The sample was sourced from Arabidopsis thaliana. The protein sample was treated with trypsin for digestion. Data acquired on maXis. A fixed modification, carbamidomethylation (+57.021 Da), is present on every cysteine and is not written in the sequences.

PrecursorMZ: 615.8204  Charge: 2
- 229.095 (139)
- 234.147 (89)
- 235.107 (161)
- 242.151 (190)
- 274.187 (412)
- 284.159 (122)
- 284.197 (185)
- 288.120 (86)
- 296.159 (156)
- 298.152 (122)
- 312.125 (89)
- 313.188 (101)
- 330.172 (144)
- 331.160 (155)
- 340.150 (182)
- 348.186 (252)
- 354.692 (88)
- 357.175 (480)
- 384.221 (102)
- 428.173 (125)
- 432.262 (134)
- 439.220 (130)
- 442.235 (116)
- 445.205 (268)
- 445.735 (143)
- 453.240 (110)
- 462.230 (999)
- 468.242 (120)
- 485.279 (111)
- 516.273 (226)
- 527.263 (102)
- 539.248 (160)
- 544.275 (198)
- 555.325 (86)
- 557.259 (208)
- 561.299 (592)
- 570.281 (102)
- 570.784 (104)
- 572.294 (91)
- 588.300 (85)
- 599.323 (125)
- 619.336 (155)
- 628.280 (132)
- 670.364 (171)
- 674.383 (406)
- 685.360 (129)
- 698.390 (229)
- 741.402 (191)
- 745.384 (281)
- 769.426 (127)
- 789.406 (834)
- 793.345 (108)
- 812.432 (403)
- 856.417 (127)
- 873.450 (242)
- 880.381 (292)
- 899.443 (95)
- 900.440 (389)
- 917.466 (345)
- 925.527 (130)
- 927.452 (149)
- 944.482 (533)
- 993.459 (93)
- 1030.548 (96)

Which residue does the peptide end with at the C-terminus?
The residue is lysine (K).

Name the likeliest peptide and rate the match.
EALQDIVNNSK
P(correct): 99%

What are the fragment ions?
229.095 NN internal | 234.147 y2 | 242.151 LQ internal | 296.159 b3-H2O | 313.188 ALQ internal | 330.172 y3-H2O | 331.160 y3-NH3 | 348.186 y3 | 357.175 LQD internal | 442.235 b4 | 445.205 y4-NH3 | 462.230 y4 | 539.248 b5-H2O | 544.275 y5-NH3 | 557.259 b5 | 561.299 y5 | 674.383 y6 | 789.406 y7 | 899.443 y8-H2O | 900.440 y8-NH3 | 917.466 y8 | 1030.548 y9

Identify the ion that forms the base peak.
Identity of m/z 462.230: y4 - the last 4 residues (NNSK), charge 1+.

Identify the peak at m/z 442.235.
Ion: b4. m/z: 442.235. Corresponds to the first 4 residues (EALQ), charge 1+.